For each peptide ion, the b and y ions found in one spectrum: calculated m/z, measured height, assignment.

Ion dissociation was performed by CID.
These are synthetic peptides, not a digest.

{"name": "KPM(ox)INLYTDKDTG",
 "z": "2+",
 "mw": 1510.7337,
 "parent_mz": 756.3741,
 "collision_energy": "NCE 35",
 "Mz": [226.155,292.114,373.190,420.209,486.274,489.260,535.236,546.773,570.283,600.317,610.821,636.284,643.800,668.334,692.327,713.401,718.858,799.347,876.465,912.431,977.512,1026.474,1092.539,1139.558,1220.634,1286.593,1383.646],
 "ab": [10,3,3,22,6,3,13,1,4,7,7,63,4,100,35,21,82,15,37,7,25,10,53,9,12,7,6],
 "ann": ["b2","y3","b3","y4","b4","b8++","y5","b9++","y10++","b5","b10++","y6","y11++","b11++","y12++","b6","b12++","y7","b7","y8","b8","y9","b9","y10","b10","y11","y12"]}

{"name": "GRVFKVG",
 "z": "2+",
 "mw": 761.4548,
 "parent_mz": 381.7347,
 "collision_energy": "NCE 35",
 "Mz": [175.108,214.130,294.684,303.203,313.198,344.219,353.224,460.267,549.340,588.362],
 "ab": [13,2,3,2,1,100,3,9,3,47],
 "ann": ["y2","b2","b5++","y3","b3","b6++","y6++","b4","y5","b5"]}

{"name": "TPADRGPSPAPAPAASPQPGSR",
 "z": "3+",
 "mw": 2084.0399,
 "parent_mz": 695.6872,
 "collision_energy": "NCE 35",
 "Mz": [270.145,321.172,364.688,385.172,391.693,416.225,440.220,475.738,484.251,519.770,524.265,541.273,544.284,559.783,568.296,603.815,608.309,641.337,643.828,652.341,679.347,722.863,728.369,744.384,771.389,772.894,782.379,799.406,835.418,850.945,870.443,908.458,943.977,950.469,955.971,967.496,1038.533,1118.559,1135.585,1444.718],
 "ab": [3,2,2,2,1,22,5,25,89,3,12,5,2,100,67,1,8,62,23,14,40,34,41,1,2,2,13,28,15,5,11,4,9,70,1,88,5,58,12,2],
 "ann": ["b3","y6++","y7++","b4","b8++","y4","b9++","b10++","y10++","y11++","b11++","b5","y5","b12++","y12++","y13++","b13++","y6","b14++","y14++","b15++","b16++","y7","y16++","b17++","y17++","b8","y8","b18++","y18++","y9","y19++","y20++","b10","b21++","y10","y11","b12","y12","b16"]}

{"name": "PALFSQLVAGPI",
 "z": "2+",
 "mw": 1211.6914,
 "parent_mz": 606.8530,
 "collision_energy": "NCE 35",
 "Mz": [229.155,282.181,286.176,357.213,429.250,456.282,516.282,569.366,644.340,697.424,757.424,784.456,856.493,927.530,931.525,984.551],
 "ab": [37,3,35,49,6,33,3,28,22,4,33,9,100,74,4,27],
 "ann": ["y2","b3","y3","y4","b4","y5","b5","y6","b6","y7","b7","y8","b8","b9","y9","b10"]}

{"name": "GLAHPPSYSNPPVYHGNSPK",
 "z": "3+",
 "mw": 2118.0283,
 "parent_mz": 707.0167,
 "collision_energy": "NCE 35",
 "Mz": [244.166,320.164,379.209,401.696,476.262,499.756,502.262,512.746,548.283,561.272,605.304,609.799,639.321,648.820,659.333,660.346,740.865,802.384,809.394,822.394,823.410,870.921,894.926,901.453,910.442,938.442,939.450,974.969,998.505,1024.485,1095.558],
 "ab": [1,2,11,2,2,5,5,2,52,3,3,3,6,2,4,2,2,7,4,6,5,100,1,4,4,5,4,1,20,29,11],
 "ann": ["y2","y6++","b4","y7++","b5","y9++","y5","b10++","y10++","b11++","y11++","b12++","y6","y12++","b13++","b7","b14++","y7","b15++","y15++","b8","y16++","b17++","y8","b9","b18++","y17++","y18++","y9","b10","y10"]}

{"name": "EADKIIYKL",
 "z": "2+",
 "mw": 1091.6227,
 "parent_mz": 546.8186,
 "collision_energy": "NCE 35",
 "Mz": [260.197,316.114,389.265,423.260,444.209,446.779,481.271,482.297,536.344,557.293,649.428,670.377,777.523,833.440,892.550,961.535],
 "ab": [42,5,11,53,11,21,100,63,53,16,32,47,16,58,16,21],
 "ann": ["y2","b3","y6++","y3","b4","y7++","b8++","y8++","y4","b5","y5","b6","y6","b7","y7","b8"]}

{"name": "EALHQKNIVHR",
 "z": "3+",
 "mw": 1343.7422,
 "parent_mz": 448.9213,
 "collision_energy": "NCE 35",
 "Mz": [175.119,312.178,319.690,411.246,516.297,524.330,572.839,585.823,638.373],
 "ab": [17,33,33,100,33,33,33,33,17],
 "ann": ["y1","y2","y5++","y3","y8++","y4","y9++","b10++","y5"]}

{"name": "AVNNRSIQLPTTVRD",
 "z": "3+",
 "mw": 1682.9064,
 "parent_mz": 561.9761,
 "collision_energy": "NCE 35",
 "Mz": [171.113,290.146,344.685,378.212,389.214,399.199,401.227,442.241,465.256,490.262,498.783,521.798,547.309,555.300,591.310,597.833,642.332,643.365,648.357,688.362,697.891,700.386,755.416,757.408,775.942,801.446,883.474,929.505,996.559],
 "ab": [2,1,53,3,6,2,14,36,6,40,73,2,44,3,11,4,2,2,5,100,1,3,9,40,36,12,13,5,22],
 "ann": ["b2","y2","y6++","b7++","y3","b4","y7++","b8++","y8++","y4","b9++","y9++","b10++","b5","y5","b11++","b6","y11++","b12++","y6","b13++","y12++","b7","y13++","b14++","y7","b8","y8","b9"]}

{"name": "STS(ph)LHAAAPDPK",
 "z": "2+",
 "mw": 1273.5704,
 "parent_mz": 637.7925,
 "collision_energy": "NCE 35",
 "Mz": [244.166,403.711,410.173,456.245,460.253,516.213,527.282,543.753,564.740,594.276,598.320,606.228,669.357,677.265,748.303,806.416,819.340,916.392,919.500,1031.419],
 "ab": [78,2,1,9,11,4,11,13,2,2,9,7,9,5,9,7,11,5,7,100],
 "ann": ["y2","y8++","b8++","y4","y9++","b10++","y5","y10++","b11++","y11++","y6","b5","y7","b6","b7","y8","b8","b9","y9","b10"]}

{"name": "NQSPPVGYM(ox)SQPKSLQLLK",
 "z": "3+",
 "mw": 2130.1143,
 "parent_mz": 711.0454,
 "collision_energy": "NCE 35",
 "Mz": [243.109,330.141,701.456,754.911,852.971,901.498,936.470,945.014],
 "ab": [9,5,1,5,3,100,4,79],
 "ann": ["b2","b3","y6","y13++","y15++","y16++","b17++","y17++"]}

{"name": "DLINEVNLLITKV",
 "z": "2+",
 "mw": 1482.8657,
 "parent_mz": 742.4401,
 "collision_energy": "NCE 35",
 "Mz": [229.118,246.181,342.202,343.744,347.229,400.766,456.245,460.313,514.821,571.843,573.397,585.288,628.385,684.356,684.927,686.481,798.399,800.524,899.592,911.483,1024.567,1028.635,1137.651,1142.678,1238.699,1255.762],
 "ab": [2,2,3,1,6,1,7,9,2,3,5,8,11,100,40,12,3,5,5,8,14,3,20,6,14,2],
 "ann": ["b2","y2","b3","y6++","y3","y7++","b4","y4","y9++","y10++","y5","b5","y11++","b6","y12++","y6","b7","y7","y8","b8","b9","y9","b10","y10","b11","y11"]}

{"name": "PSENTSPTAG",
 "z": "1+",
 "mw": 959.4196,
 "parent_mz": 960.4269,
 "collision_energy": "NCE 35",
 "Mz": [314.135,345.177,428.178,432.209,529.225,533.257,616.257,647.299,713.310,776.342,814.358,863.374,885.395],
 "ab": [5,19,16,7,12,5,99,10,7,5,30,4,100],
 "ann": ["b3","y4","b4","y5","b5","y6","b6","y7","b7","y8","b8","y9","b9"]}